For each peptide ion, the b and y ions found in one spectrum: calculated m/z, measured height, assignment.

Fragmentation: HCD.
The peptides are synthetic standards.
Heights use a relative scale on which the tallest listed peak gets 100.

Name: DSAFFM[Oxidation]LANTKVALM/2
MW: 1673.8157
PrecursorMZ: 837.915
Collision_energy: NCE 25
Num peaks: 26
150.058 35 y1
263.142 100 y2
274.103 47 b3
421.172 47 b4
561.343 14 y5
568.240 30 b5
621.795 28 b11++
627.833 13 y11++
662.391 19 y6
671.329 39 b12++
701.367 10 y12++
706.848 61 b13++
715.276 24 b6
763.390 20 b14++
776.433 32 y7
828.360 34 b7
847.471 41 y8
899.397 30 b8
960.555 36 y9
1107.590 40 y10
1114.487 17 b10
1242.582 11 b11
1254.658 38 y11
1341.651 41 b12
1401.727 10 y12
1412.688 56 b13

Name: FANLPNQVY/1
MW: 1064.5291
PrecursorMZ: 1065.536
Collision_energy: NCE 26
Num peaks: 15
182.081 1 y1
219.113 1 b2
281.150 1 y2
333.156 14 b3
409.208 3 y3
446.240 9 b4
523.251 1 y4
543.293 3 b5
620.304 100 y5
657.336 7 b6
733.388 10 y6
785.394 14 b7
847.431 3 y7
884.462 29 b8
918.468 1 y8

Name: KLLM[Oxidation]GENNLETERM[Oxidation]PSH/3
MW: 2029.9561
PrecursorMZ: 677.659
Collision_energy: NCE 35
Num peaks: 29
156.077 100 y1
242.186 12 b2
243.109 8 y2
322.153 5 y5++
340.162 20 y3
355.270 12 b3
437.198 5 y7++
458.731 9 b8++
487.197 3 y4
501.719 3 y8++
502.306 6 b4
559.327 2 b5
615.283 2 y10++
643.298 7 y5
688.370 5 b6
765.336 13 y13++
772.341 7 y6
772.891 4 b13++
802.413 12 b7
838.854 7 y14++
846.408 4 b14++
873.388 17 y7
895.396 5 y15++
916.456 27 b8
938.451 36 b16++
1002.431 14 y8
1029.540 3 b9
1115.515 4 y9
1158.582 2 b10

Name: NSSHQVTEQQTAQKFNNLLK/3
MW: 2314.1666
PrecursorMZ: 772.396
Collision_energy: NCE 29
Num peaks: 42
147.113 100 y1
202.082 40 b2
260.197 71 y2
426.173 48 b4
438.769 18 y7++
442.199 9 b8++
487.324 12 y4
502.798 10 y8++
506.228 25 b9++
538.317 20 y9++
554.232 63 b5
570.257 30 b10++
588.840 30 y10++
601.367 25 y5
620.781 20 b11++
653.300 84 b6
656.300 15 b12++
716.899 15 y12++
748.435 83 y6
754.348 43 b7
781.420 14 y13++
784.377 9 b14++
831.944 66 y14++
857.911 19 b15++
876.530 43 y7
881.478 81 y15++
883.390 56 b8
914.932 25 b16++
945.508 94 y16++
971.954 58 b17++
1004.589 53 y8
1011.449 76 b9
1014.037 38 y17++
1028.496 43 b18++
1057.553 23 y18++
1075.626 62 y9
1085.038 21 b19++
1139.508 31 b10
1176.674 56 y10
1240.555 16 b11
1304.732 14 y11
1311.592 14 b12

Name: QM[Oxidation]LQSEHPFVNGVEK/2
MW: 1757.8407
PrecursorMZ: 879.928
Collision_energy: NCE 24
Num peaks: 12
276.101 20 b2
276.155 15 y2
389.185 16 b3
517.244 14 b4
546.288 16 y5
742.381 22 y13++
806.875 14 b14++
870.377 28 b7
889.478 100 y8
1026.537 28 y9
1242.611 35 y11
1483.754 18 y13

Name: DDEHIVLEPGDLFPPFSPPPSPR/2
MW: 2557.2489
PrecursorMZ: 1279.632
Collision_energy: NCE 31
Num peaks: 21
272.172 2 y2
456.257 2 y4
497.163 100 b4
553.309 6 y5
610.247 81 b5
650.362 30 y6
709.315 62 b6
737.394 7 y7
822.399 31 b7
951.442 40 b8
981.515 4 y9
1078.568 33 y10
1220.543 3 b11
1225.636 5 y11
1333.627 3 b12
1338.720 11 y12
1453.747 2 y13
1480.695 4 b13
1510.769 2 y14
1607.822 47 y15
1736.864 8 y16

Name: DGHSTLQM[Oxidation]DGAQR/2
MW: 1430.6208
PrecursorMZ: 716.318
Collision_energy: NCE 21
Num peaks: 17
175.119 10 y1
310.115 48 b3
397.147 22 b4
431.236 32 y4
498.194 17 b5
546.263 8 y5
611.278 20 b6
630.294 100 y11++
658.804 36 y12++
693.298 20 y6
739.337 15 b7
821.357 30 y7
934.441 19 y8
1001.399 23 b9
1035.489 33 y9
1122.521 38 y10
1257.516 7 b12

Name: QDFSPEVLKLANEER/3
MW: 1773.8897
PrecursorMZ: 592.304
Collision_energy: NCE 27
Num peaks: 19
175.119 4 y1
244.093 9 b2
304.162 7 y2
391.161 2 b3
430.235 7 y7++
478.193 1 b4
486.777 8 y8++
536.311 10 y9++
547.247 8 y4
600.833 7 y10++
618.284 16 y5
649.359 100 y11++
692.875 35 y12++
731.368 18 y6
766.409 28 y13++
823.923 15 y14++
859.463 8 y7
972.547 4 y8
1071.616 2 y9

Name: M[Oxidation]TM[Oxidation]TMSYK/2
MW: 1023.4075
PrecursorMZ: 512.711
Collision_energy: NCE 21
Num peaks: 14
147.113 37 y1
249.090 62 b2
310.176 29 y2
388.669 6 y6++
396.126 18 b3
397.208 64 y3
439.193 11 y7++
497.173 11 b4
528.249 23 y4
628.214 12 b5
629.296 57 y5
715.246 8 b6
776.332 100 y6
877.379 36 y7

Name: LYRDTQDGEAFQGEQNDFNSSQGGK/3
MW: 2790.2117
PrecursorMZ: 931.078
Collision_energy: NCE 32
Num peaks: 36
147.113 10 y1
204.134 17 y2
261.156 72 y3
389.214 27 y4
433.256 12 b3
446.712 5 b7++
475.222 9 b8++
476.246 49 y5
539.744 27 b9++
548.283 12 b4
563.278 65 y6
575.262 21 b10++
591.263 5 y11++
648.796 4 b11++
649.330 13 b5
677.321 60 y7
741.336 7 b13++
748.324 2 y14++
777.389 36 b6
824.390 50 y8
892.416 72 b7
939.417 41 y9
949.437 25 b8
1053.460 55 y10
1078.480 79 b9
1149.517 100 b10
1181.518 23 y11
1294.550 2 b23++
1296.585 51 b11
1310.561 9 y12
1367.582 48 y13
1424.644 25 b12
1481.666 10 b13
1495.641 8 y14
1610.708 12 b14
1642.709 3 y15

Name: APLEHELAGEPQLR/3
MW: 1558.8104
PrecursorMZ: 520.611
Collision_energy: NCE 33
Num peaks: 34
169.097 8 b2
175.119 8 y1
257.161 43 y4++
274.645 1 b5++
282.181 1 b3
288.203 5 y2
339.166 7 b6++
385.711 1 y7++
395.708 14 b7++
411.224 1 b4
416.262 8 y3
431.227 1 b8++
459.738 2 b9++
513.314 100 y4
524.259 1 b10++
548.283 5 b5
575.304 11 y10++
636.815 1 b12++
639.826 2 y11++
642.357 5 y5
677.325 13 b6
693.357 3 b13++
696.367 9 y12++
699.378 40 y6
744.894 11 y13++
770.416 30 y7
790.409 11 b7
861.446 3 b8
883.500 9 y8
918.468 5 b9
1012.542 5 y9
1047.510 2 b10
1149.601 1 y10
1278.644 1 y11

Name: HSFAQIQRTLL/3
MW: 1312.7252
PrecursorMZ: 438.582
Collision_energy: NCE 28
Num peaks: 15
132.102 54 y1
222.106 5 b4++
225.098 25 b2
245.186 8 y2
286.135 9 b5++
372.167 36 b3
443.204 52 b4
484.757 15 b8++
502.335 32 y4
535.281 39 b9++
571.262 68 b5
591.823 21 b10++
630.393 100 y5
684.346 7 b6
743.477 47 y6

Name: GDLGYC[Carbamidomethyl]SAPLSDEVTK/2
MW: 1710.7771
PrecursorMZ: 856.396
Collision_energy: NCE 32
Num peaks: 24
147.113 3 y1
173.056 1 b2
248.160 10 y2
286.140 7 b3
343.161 16 b4
347.229 5 y3
444.737 3 y8++
476.271 12 y4
506.225 10 b5
591.298 7 y5
603.787 2 y11++
666.255 3 b6
678.330 18 y6
685.319 1 y12++
753.287 1 b7
791.415 5 y7
824.324 3 b8
888.467 100 y8
959.504 26 y9
1046.536 42 y10
1206.567 42 y11
1365.563 1 b13
1369.630 7 y12
1426.652 9 y13

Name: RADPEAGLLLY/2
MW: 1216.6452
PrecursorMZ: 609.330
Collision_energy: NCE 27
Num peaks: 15
182.081 12 y1
295.165 26 y2
343.172 4 b3
349.167 4 b7++
405.709 28 b8++
408.249 2 y3
462.251 31 b9++
518.793 6 b10++
569.268 2 b5
640.305 2 b6
697.326 18 b7
810.410 60 b8
875.487 1 y8
923.495 100 b9
1036.579 17 b10